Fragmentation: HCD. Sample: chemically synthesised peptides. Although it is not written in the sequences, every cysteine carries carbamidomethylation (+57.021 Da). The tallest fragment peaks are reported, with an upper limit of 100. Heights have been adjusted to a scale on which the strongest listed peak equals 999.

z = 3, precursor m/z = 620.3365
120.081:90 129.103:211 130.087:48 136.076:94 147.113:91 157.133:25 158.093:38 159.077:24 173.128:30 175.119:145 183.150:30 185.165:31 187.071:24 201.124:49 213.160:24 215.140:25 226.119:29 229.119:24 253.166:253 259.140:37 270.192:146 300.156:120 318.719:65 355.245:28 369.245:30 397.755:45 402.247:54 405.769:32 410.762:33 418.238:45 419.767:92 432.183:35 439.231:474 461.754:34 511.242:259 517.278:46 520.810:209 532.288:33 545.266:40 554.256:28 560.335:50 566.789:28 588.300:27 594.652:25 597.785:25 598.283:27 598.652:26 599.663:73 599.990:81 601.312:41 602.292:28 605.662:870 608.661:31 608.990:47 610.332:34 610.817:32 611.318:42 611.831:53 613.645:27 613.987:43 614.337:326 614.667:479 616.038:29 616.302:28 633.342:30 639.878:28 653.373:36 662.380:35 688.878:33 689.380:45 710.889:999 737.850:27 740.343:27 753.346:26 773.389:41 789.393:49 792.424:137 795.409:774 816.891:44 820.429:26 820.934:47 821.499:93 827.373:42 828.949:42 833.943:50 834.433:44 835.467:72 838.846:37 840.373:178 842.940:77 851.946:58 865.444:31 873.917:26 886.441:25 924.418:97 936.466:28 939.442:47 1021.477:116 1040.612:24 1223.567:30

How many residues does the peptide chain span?
The peptide is 15 residues long.

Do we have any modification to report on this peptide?
No modifications to list.

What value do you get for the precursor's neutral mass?
The calculation (m/z − 1.00728) × 3 returns 1857.988 Da.

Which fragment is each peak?
y1 +R = 175.12; y3 +YT = 439.23; y4 +D = 554.26; y5 +W = 740.34; y6 +S = 827.37; y7 +P = 924.42; y8 +P = 1021.48; y8++ = 511.24; y10 +TT = 1223.57; y13++ +PLR = 795.41; b2 +IR = 270.19; b5++ +PLR = 318.72; b6++ +T = 369.25; b7++ +T = 419.77; b10++ +PPS = 560.34; b11++ +W = 653.37; b12++ +D = 710.89; b13++ +Y = 792.42; b14++ +T = 842.94; y1-NH3 = 158.09; y2-NH3 = 259.14; b2-NH3 = 253.17; b7-NH3 = 821.50; b7-H2O++ = 410.76; b14-H2O++ = 833.94; b14-NH3++ = 834.43; prec-H2O+++ = 614.34; prec-NH3+++ = 614.67; int. TTP = 300.16; Y immonium = 136.08

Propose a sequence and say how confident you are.
IRPLRTTPPSWDYTR, probability 99%